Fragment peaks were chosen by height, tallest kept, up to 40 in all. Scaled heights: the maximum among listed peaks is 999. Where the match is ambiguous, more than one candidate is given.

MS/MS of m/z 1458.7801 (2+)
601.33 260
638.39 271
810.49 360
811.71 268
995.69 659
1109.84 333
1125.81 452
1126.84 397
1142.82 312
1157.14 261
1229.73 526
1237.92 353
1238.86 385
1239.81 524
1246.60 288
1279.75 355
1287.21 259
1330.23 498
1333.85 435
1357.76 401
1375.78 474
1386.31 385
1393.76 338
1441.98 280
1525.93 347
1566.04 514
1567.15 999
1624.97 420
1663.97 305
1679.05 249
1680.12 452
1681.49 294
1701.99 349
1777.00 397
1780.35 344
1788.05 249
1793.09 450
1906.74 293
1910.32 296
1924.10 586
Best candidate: LVNVPALSDVETINNVLTTLNADVTYK
Estimated confidence: highly likely, 90%
Modifications: none
Matched intensity: 19%
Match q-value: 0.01
Organism: Staphylococcus aureus
Assigned peaks: 810.49 = y7, 1125.81 = y10, 1566.04 = y14, 1246.60 = y23++, 1109.84 = a11, 1238.86 = y11 or b12, 1679.05 = y15 or b16, 1126.84 = y10 iso1

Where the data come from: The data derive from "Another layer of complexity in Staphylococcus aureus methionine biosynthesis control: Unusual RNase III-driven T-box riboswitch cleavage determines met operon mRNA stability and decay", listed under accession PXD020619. Sample origin: Staphylococcus aureus subsp. aureus str. Newman. Experimental condition: strain: Newman; material: cells; medium: chemically defined medium without methionine; treatment: methionine addition after methionine deprivation; dose: 10 mM methionine. Cleaved with trypsin. Low-resolution MS/MS; allow 0.5 m/z on fragment masses.